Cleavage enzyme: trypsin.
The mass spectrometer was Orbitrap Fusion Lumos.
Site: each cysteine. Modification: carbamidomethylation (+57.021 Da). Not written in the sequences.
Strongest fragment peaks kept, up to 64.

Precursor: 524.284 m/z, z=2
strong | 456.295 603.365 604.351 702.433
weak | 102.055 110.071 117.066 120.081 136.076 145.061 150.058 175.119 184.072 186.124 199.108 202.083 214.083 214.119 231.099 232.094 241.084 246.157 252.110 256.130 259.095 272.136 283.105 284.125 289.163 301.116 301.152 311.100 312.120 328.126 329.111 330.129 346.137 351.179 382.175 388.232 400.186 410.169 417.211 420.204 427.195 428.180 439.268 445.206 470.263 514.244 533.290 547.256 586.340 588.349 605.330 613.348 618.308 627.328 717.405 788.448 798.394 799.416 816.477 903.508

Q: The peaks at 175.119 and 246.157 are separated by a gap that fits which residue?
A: The two peaks differ by 71.038; this matches alanine (A), residue mass 71.037.

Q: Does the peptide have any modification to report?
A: No reportable modification.

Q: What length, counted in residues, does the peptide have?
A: Number of residues: 10.

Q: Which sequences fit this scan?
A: SGSNVFPLAR
How sure: very strong, 99%

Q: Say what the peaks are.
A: 175.119 (y1 +R) | 246.157 (y2 +A) | 456.295 (y4 +PL) | 603.365 (y5 +F) | 702.433 (y6 +V) | 816.477 (y7 +N) | 903.508 (y8 +S) | 145.061 (b2 +SG) | 232.094 (b3 +S) | 346.137 (b4 +N) | 445.206 (b5 +V) | 439.268 (y4-NH3) | 586.340 (y5-NH3) | 214.083 (b3-H2O) | 328.126 (b4-H2O) | 329.111 (b4-NH3) | 427.195 (b5-H2O) | 428.180 (b5-NH3) | 117.066 (a2) | 417.211 (a5) | 184.072 (SN-H2O internal) | 186.124 (NV-CO internal) | 202.083 (SN internal) | 214.119 (NV internal) | 301.152 (SNV internal) | 120.081 (F immonium)